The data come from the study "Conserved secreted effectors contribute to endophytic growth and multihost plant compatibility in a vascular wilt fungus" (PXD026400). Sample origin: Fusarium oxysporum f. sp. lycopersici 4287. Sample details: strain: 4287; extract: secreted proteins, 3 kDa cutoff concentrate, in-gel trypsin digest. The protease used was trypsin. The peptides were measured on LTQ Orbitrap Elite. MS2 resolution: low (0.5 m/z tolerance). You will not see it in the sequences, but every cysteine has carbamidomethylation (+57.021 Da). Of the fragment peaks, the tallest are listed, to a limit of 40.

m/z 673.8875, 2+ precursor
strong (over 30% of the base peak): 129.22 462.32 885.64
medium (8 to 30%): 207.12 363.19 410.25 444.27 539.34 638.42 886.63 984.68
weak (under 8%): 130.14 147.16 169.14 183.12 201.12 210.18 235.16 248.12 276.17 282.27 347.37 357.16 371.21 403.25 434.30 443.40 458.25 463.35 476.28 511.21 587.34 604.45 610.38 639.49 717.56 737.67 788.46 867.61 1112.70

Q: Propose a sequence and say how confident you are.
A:
1. SFKVPALQEVTK (confident)

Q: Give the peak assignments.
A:
- y1-H2O, 129.22
- y1, 147.16
- a2, 207.12
- b2, 235.16
- y2, 248.12
- y3, 347.37
- b3, 363.19
- y8++, 443.40
- b4-H2O, 444.27
- y4-H2O, 458.25
- b4, 462.32
- b4 iso1, 463.35
- y4, 476.28
- y5-NH3, 587.34
- y5, 604.45
- y6, 717.56
- y7, 788.46
- y8-H2O, 867.61
- y8, 885.64
- y8 iso1, 886.63
- y9, 984.68
- y10, 1112.70